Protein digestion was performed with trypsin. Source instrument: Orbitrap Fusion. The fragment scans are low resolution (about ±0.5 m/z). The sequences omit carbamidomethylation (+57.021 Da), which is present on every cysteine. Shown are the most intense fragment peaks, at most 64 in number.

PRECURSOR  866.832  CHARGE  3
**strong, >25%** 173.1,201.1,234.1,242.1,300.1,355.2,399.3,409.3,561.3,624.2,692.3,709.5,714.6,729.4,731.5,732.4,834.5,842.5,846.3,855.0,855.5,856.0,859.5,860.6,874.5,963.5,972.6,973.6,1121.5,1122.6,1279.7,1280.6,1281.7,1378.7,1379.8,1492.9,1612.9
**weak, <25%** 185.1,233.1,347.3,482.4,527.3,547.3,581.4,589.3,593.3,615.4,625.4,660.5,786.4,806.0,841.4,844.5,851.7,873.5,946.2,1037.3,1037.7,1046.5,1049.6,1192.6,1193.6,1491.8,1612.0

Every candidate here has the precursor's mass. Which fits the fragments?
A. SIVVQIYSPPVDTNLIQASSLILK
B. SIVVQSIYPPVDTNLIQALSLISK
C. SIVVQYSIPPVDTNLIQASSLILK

Select B (SIVVQSIYPPVDTNLIQALSLISK). A count of matched b and y ions gives 11 for A, 14 for B and 11 for C.

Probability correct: 99%
Assigned peaks: a2 173.1 | b2 201.1 | y2 234.1 | b3 300.1 | y3 347.3 | b4 399.3 | b5 527.3 | y5 547.3 | y6 660.5 | b7-18 709.5 | y7 731.5 | y8-17 842.5 | y16^2 855.0 | y8 859.5 | y8 isotope 860.6 | b8-17 873.5 | y9 972.6 | y9 isotope 973.6 | y15 1612.0